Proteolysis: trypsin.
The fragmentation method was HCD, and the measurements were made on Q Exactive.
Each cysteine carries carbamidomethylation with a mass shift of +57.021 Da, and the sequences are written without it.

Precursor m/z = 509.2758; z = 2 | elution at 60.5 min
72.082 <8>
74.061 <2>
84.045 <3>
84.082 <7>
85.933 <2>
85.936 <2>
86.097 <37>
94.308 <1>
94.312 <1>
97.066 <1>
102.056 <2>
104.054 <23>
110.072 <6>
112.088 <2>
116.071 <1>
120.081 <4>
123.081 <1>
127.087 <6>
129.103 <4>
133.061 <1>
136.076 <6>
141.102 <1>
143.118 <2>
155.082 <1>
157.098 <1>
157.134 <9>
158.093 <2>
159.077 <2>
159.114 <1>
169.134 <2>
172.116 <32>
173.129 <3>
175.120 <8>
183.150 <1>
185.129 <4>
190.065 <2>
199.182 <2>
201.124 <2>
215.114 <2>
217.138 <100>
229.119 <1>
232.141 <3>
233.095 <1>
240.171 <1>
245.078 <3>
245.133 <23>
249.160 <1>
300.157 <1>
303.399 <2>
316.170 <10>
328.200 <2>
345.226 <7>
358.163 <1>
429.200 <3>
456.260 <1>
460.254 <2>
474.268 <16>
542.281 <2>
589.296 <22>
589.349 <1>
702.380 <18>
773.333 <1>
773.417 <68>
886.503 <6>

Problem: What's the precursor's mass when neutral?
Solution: The expression (m/z − 1.00728) × 2 evaluates to 1016.537 Da.

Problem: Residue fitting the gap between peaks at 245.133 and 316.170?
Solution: gap=71.037; residue=alanine (A); residue mass=71.037

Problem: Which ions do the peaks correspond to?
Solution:
  175.12 y1 +R
  232.14 y2 +G
  345.23 y3 +L
  474.27 y4 +E
  589.30 y5 +D
  702.38 y6 +I
  773.42 y7 +A
  886.50 y8 +I
  245.13 b2 +MI
  316.17 b3 +A
  158.09 y1-NH3
  215.11 y2-NH3
  328.20 y3-NH3
  456.26 y4-H2O
  217.14 a2
  157.13 int IA-CO
  185.13 int IA
  201.12 int ID-CO
  229.12 int ID
  245.08 int DE
  300.16 int AID
  358.16 int IDE
  429.20 int AIDE
  84.05 imm E-H2O
  86.10 imm L/I
  102.06 imm E
  104.05 imm M
  112.09 imm R-NH3

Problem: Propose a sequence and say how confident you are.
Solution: MIAIDELGR
Reliability: 99%

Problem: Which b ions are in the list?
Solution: b2 and b3.

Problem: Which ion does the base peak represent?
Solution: The peak at m/z 217.138 is assigned to a2, which represents the first 2 residues (MI), charge 1+, minus CO.

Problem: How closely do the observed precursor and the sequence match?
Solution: m/z calculated: 509.2735. Resulting error: +4.5 ppm.